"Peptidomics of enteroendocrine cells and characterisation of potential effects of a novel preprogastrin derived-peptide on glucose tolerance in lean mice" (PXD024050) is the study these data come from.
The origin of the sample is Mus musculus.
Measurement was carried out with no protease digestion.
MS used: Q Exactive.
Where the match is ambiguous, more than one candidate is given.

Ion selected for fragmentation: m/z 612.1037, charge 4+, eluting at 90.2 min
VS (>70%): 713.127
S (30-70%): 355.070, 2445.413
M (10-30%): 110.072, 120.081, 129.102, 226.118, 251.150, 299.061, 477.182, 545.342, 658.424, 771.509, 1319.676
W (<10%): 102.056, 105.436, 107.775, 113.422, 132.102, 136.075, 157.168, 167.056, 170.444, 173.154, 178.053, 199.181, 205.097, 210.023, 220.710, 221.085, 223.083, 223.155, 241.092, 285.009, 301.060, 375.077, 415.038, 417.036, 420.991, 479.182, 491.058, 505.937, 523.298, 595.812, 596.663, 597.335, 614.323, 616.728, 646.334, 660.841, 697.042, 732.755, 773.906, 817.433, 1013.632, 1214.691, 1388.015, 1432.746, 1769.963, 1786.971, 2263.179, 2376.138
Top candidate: HLQLAIRNDEELNKLLGRVTI
Assignment confidence: very strong
Molecular formula: C107H185N33O32; Calculated mass: 2444.3863 Da; Share of listed intensity explained: 24%; Bonds covered: 10 of 20; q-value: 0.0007; Order not fixed by the main ion series: H1-L2, Q3-I6, R7-E10, G17-T20
Peak labels: 658.424: y6, 1319.676: b11, 771.509: y7, 110.072: immonium H, 251.150: b2, 545.342: y5, 1769.963: y15, 1432.746: b12, 223.155: a2, 595.812: b10++, 773.906: b13++, 596.663: b15+++, 1013.632: y9, 132.102: y1, 102.056: immonium E